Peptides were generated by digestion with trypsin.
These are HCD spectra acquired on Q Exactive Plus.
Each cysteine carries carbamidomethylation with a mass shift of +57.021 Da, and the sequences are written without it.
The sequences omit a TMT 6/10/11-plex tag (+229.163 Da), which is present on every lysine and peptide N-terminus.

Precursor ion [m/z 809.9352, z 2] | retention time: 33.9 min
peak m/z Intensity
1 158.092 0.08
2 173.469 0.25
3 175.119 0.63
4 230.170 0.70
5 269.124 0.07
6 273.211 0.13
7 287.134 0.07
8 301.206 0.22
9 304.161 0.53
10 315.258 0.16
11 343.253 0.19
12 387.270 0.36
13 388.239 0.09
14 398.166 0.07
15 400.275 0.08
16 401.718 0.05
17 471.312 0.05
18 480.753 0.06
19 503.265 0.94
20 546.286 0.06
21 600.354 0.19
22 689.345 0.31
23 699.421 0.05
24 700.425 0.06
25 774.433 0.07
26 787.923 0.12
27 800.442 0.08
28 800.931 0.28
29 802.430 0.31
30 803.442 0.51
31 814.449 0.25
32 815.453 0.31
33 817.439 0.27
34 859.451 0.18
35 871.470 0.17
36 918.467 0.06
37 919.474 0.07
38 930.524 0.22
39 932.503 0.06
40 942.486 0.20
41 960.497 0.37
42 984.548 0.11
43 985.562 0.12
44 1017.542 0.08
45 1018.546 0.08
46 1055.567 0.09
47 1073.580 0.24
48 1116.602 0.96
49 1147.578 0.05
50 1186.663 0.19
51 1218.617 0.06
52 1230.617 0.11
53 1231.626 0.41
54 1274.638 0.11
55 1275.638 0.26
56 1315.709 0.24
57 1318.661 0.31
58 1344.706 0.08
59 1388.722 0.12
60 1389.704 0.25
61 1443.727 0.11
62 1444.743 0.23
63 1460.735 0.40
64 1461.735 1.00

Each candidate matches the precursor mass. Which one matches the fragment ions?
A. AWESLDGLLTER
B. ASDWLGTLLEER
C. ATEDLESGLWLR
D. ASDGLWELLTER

ASDWLGTLLEER, choice B.

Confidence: 0.99
Fragment ions: {"y1-NH3": 158.092, "y1": 175.119, "tag ion": 230.170, "a1": 273.211, "y2-NH3": 287.134, "b1": 301.206, "y2": 304.161, "b2": 388.239, "b3": 503.265, "y4": 546.286, "b4": 689.345, "a5": 774.433, "prec-H2O++": 800.931, "b5": 802.430, "y7": 817.439, "b6": 859.451, "y8": 930.524, "a7": 932.503, "b7-H2O": 942.486, "b7": 960.497, "b8-H2O": 1055.567, "b8": 1073.580, "y9": 1116.602, "b9": 1186.663, "y10": 1231.626, "b10": 1315.709, "y11": 1318.661, "b11": 1444.743}
Likely also present: LGAEVDGIMDLVR/2 at m/z 808.95, with y3 387.270, b2 400.275, b3 471.312, b4 600.354, b5 699.421, y7 803.442, b6 814.449, b7 871.470, y8 918.467, b8 984.548, y9 1017.542, b10 1230.617, y12 1274.638